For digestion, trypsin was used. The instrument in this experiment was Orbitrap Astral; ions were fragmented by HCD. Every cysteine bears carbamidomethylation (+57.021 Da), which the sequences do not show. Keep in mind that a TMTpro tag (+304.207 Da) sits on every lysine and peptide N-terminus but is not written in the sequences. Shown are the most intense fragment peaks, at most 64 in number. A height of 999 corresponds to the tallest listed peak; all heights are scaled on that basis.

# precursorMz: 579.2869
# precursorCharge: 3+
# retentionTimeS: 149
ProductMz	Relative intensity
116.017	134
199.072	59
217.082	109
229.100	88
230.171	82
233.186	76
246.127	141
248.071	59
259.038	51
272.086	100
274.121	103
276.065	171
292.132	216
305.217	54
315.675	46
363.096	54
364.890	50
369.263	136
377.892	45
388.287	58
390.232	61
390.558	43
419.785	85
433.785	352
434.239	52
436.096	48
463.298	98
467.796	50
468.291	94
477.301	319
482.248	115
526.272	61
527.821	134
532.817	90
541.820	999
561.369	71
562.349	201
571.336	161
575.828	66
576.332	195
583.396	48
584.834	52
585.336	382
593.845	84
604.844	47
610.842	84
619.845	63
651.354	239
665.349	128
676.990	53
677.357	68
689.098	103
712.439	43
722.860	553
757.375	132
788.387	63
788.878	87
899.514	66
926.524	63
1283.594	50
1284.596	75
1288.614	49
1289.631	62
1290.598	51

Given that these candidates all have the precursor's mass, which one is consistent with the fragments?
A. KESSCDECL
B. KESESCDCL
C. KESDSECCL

Candidate B: KESESCDCL. b and y ions matched in the spectrum: 5 for A, 8 for B and 5 for C.

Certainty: near certain
Marked peaks: b4++ = 541.820 | b7++ = 722.860 | b5++ = 585.336 | b2++ = 433.785 | b3++ = 477.301 | y2 = 292.132 | b5-H2O++ = 576.332 | internal CD = 276.065 | b1++ = 369.263 | b6++ = 665.349 | internal ES = 217.082 | y2-H2O = 274.121 | b3-H2O++ = 468.291 | b4-H2O++ = 532.817 | internal SC = 248.071 | internal ES-H2O = 199.072 | whole tag = 305.217 | internal SCD = 363.096 | internal CDC = 436.096